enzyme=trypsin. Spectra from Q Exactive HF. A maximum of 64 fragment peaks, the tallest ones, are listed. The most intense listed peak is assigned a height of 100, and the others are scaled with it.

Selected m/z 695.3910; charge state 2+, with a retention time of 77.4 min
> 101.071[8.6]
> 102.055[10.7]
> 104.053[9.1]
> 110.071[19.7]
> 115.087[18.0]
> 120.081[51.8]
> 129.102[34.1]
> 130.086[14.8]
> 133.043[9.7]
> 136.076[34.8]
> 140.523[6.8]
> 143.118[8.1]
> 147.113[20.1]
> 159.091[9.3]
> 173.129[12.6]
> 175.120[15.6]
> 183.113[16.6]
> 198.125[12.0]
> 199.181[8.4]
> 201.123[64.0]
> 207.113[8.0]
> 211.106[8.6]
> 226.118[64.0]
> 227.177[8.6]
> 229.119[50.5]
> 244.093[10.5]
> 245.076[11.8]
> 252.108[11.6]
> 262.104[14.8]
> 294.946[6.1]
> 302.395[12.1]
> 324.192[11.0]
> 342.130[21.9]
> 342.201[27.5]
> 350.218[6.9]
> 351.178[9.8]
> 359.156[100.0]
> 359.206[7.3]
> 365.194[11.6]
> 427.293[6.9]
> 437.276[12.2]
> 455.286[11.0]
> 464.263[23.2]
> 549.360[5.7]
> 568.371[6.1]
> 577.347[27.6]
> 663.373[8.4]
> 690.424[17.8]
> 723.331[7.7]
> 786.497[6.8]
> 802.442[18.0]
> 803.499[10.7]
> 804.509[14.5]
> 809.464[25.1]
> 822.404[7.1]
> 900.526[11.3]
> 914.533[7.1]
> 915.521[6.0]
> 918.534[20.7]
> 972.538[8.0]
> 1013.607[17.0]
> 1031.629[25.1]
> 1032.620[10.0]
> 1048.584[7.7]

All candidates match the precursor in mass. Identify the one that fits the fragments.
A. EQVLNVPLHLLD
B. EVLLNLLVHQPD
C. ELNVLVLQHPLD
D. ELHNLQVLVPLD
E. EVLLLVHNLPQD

E, sequence EVLLLVHNLPQD. Series b and y, matched ions: 0 for A, 6 for B, 0 for C, 0 for D and 12 for E.

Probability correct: 0.99
Peak assignments: y3 359.156 | a2 201.123 | PQ internal 226.118 | b2 229.119 | b3 342.201 | b9 1031.629 | LVHN internal 464.263 | y3-NH3 342.130 | b8 918.534 | Imm-H 110.071 | b9-H2O 1013.607 | y2 262.104 | b7 804.509 | b4-H2O 437.276 | PQ-CO internal 198.125 | y2-NH3 245.076 | HNL internal 365.194 | HN internal 252.108 | b8-H2O 900.526 | b4 455.286 | b3-H2O 324.192 | a1 102.055 | y2-H2O 244.093 | VHN internal 351.178 | b2-H2O 211.106 | Imm-Q 101.071 | LL internal 227.177 | LL-CO internal 199.181 | y6 723.331 | y9 1048.584 | y7 822.404 | LVH internal 350.218 | a4 427.293 | b7-H2O 786.497 | b5 568.371